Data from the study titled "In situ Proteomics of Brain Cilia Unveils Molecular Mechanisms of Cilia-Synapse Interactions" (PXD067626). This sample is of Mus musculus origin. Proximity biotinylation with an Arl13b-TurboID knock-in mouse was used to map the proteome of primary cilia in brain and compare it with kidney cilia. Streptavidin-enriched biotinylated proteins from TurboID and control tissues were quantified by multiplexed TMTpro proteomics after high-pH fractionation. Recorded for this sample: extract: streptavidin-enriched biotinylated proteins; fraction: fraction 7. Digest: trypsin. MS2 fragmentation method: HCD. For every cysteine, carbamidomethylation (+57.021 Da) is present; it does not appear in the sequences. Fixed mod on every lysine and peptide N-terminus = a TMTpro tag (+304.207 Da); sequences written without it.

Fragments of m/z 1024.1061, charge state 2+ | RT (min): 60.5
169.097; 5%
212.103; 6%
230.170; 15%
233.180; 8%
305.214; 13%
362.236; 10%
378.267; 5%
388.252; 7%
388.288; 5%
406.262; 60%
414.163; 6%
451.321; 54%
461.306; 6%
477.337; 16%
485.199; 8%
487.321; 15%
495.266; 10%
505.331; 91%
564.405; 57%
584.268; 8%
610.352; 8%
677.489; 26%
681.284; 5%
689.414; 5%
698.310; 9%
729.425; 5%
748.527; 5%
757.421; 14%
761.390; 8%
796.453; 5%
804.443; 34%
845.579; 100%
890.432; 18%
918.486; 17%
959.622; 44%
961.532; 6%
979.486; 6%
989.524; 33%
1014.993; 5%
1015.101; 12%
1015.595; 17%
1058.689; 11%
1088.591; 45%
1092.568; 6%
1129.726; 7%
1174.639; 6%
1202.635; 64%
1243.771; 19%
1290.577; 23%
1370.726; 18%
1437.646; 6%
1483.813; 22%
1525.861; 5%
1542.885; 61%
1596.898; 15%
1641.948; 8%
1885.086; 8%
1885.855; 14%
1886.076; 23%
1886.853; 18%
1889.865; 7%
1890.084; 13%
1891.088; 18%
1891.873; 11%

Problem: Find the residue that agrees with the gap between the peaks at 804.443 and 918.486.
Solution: Peak-to-peak difference 114.043; matches asparagine (N), residue mass 114.043.

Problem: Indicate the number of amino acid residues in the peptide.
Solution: 14 residues in total.

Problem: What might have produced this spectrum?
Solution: TVPSDNAVNPAILK - firm, 99%

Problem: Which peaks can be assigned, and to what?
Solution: 169.097 (int. PA), 212.103 (int. NP), 305.214 (intact tag), 378.267 (a1), 406.262 (b1), 414.163 (int. PSDN), 451.321 (y1), 477.337 (a2), 485.199 (int. PSDNA), 487.321 (b2-H2O), 505.331 (b2), 564.405 (y2), 584.268 (int. PSDNAV), 677.489 (y3), 689.414 (b4), 748.527 (y4), 804.443 (b5), 845.579 (y5), 918.486 (b6), 959.622 (y6), 961.532 (a7), 989.524 (b7), 1015.101 (prec-H2O(2+)), 1015.595 (prec-NH3(2+)), 1058.689 (y7), 1088.591 (b8), 1129.726 (y8), 1174.639 (a9), 1202.635 (b9), 1243.771 (y9), 1370.726 (b11), 1483.813 (b12), 1525.861 (y12-NH3), 1542.885 (y12), 1596.898 (b13), 1641.948 (y13)

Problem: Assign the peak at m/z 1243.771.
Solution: You are looking at y9 at m/z 1243.771, which corresponds to the last 9 residues (NAVNPAILK), charge 1+.

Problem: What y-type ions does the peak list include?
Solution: y1, y2, y3, y4, y5, y6, y7, y8, y9, y12 and y13.

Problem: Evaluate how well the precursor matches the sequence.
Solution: Calculation gives m/z 1024.1058, hence an error of +0.3 ppm.